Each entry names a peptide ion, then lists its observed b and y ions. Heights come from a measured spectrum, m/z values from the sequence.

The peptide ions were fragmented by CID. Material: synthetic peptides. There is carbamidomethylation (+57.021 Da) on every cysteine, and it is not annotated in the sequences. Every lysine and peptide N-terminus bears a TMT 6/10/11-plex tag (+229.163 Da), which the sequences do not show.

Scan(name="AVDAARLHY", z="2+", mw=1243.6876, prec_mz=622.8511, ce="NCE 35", ms2=[
    (301.2073, 110, "b1"),
    (319.1401, 60, "y2"),
    (400.2757, 60, "b2"),
    (407.2426, 120, "b6++"),
    (423.2169, 20, "y7++"),
    (432.2242, 30, "y3"),
    (463.7847, 40, "b7++"),
    (472.7511, 90, "y8++"),
    (515.3027, 609, "b3"),
    (532.3141, 999, "b8++"),
    (586.3398, 50, "b4"),
    (588.3253, 20, "y4"),
    (657.3769, 40, "b5"),
    (659.3624, 30, "y5"),
    (730.3995, 539, "y6"),
    (813.4780, 50, "b6"),
    (845.4265, 90, "y7"),
    (926.5621, 20, "b7"),
    (944.4948, 80, "y8")
])

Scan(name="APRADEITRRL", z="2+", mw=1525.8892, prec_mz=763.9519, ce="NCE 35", ms2=[
    (288.2030, 20, "y2"),
    (301.2073, 10, "b1"),
    (554.3612, 20, "b3"),
    (613.8518, 50, "y10++"),
    (620.3540, 30, "b9++"),
    (625.3983, 20, "b4"),
    (658.4359, 30, "y5"),
    (698.4045, 999, "b10++"),
    (740.4252, 410, "b5"),
    (787.4785, 220, "y6"),
    (869.4678, 40, "b6"),
    (982.5519, 10, "b7"),
    (1083.5996, 10, "b8"),
    (1239.7007, 30, "b9")
])

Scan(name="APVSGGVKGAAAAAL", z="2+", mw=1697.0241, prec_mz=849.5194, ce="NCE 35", ms2=[
    (301.2073, 140, "b1"),
    (398.2601, 10, "b2"),
    (497.3285, 40, "b3"),
    (577.8685, 100, "b8++"),
    (584.3605, 60, "b4"),
    (606.3793, 60, "b9++"),
    (641.8978, 230, "b10++"),
    (677.4164, 400, "b11++"),
    (698.4034, 70, "b6"),
    (699.4193, 120, "y14++"),
    (712.9349, 639, "b12++"),
    (748.4535, 999, "b13++"),
    (783.9720, 709, "b14++"),
    (797.4719, 50, "b7"),
    (901.5668, 70, "y8"),
    (1000.6353, 20, "y9"),
    (1057.6567, 30, "y10"),
    (1114.6782, 50, "y11"),
    (1154.7297, 30, "b8"),
    (1201.7102, 80, "y12"),
    (1282.7883, 10, "b10"),
    (1300.7786, 10, "y13"),
    (1397.8314, 290, "y14")
])

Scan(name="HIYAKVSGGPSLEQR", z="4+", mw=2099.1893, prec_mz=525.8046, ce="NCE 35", ms2=[
    (175.1190, 30, "y1"),
    (240.6602, 20, "b2++"),
    (303.1775, 110, "y2"),
    (322.1919, 130, "b3++"),
    (357.7104, 999, "b4++"),
    (365.1981, 400, "y6++"),
    (367.2291, 180, "b1"),
    (390.9182, 519, "b6+++"),
    (393.7089, 80, "y7++"),
    (419.9288, 470, "b7+++"),
    (422.2196, 40, "y8++"),
    (432.2201, 170, "y3"),
    (438.9360, 170, "b8+++"),
    (457.9431, 819, "b9+++"),
    (462.9349, 20, "y11+++"),
    (465.7356, 70, "y9++"),
    (480.3132, 180, "b2"),
    (486.6140, 80, "y12+++"),
    (490.2941, 160, "b10+++"),
    (515.2698, 130, "y10++"),
    (536.3394, 250, "b5++"),
    (540.9684, 70, "y13+++"),
    (545.3042, 170, "y4"),
    (556.9995, 80, "b12+++"),
    (578.6631, 50, "y14+++"),
    (585.8736, 290, "b6++"),
    (600.0136, 180, "b13+++"),
    (629.3896, 280, "b7++"),
    (632.3362, 150, "y5"),
    (642.6998, 50, "b14+++"),
    (643.3765, 110, "b3"),
    (657.9003, 290, "b8++"),
    (686.4111, 839, "b9++"),
    (693.8987, 80, "y11++"),
    (714.4136, 20, "b4"),
    (729.3890, 490, "y6"),
    (778.4535, 60, "b11++"),
    (786.4105, 70, "y7"),
    (810.9490, 70, "y13++"),
    (834.9955, 20, "b12++"),
    (843.4319, 250, "y8"),
    (930.4639, 160, "y9"),
    (1029.5323, 20, "y10")
])

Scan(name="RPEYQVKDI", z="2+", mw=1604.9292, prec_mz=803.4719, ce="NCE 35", ms2=[
    (386.2713, 60, "b1"),
    (604.3867, 30, "y3"),
    (612.3667, 50, "b3"),
    (680.4111, 60, "b7++"),
    (703.4551, 20, "y4"),
    (737.9246, 999, "b8++"),
    (903.4886, 10, "b5"),
    (994.5771, 70, "y6"),
    (1002.5570, 20, "b6"),
    (1220.6724, 140, "y8")
])